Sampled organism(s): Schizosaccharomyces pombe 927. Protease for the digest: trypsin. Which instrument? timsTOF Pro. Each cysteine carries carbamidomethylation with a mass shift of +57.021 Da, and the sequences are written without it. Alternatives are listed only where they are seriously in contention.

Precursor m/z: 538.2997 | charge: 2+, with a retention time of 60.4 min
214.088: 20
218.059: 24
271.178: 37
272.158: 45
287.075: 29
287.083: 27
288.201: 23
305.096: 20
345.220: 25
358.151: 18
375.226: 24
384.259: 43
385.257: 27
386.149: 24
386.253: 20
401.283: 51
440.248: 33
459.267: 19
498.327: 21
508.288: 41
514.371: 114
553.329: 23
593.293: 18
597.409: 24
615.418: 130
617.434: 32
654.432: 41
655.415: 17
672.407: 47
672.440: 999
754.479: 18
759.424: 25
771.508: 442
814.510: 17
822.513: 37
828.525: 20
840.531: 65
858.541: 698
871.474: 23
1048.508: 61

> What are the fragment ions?
| m/z | ion |
|---|---|
| 218.059 | b2 |
| 271.178 | y2-NH3 |
| 272.158 | internal GTI |
| 287.083 | b3-H2O |
| 288.201 | y2 |
| 384.259 | y3-NH3 |
| 386.149 | b4-H2O |
| 401.283 | y3 |
| 514.371 | y4 |
| 597.409 | y5-H2O |
| 615.418 | y5 |
| 654.432 | y6-H2O |
| 655.415 | y6-NH3 |
| 672.440 | y6 |
| 754.479 | y7-NH3 |
| 771.508 | y7 |
| 840.531 | y8-H2O |
| 858.541 | y8 |

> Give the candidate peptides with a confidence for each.
GCSVGTILIR - 0.99

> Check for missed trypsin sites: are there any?
None were missed.

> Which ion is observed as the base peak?
m/z 672.440: y6, the last 6 residues (GTILIR), charge 1+.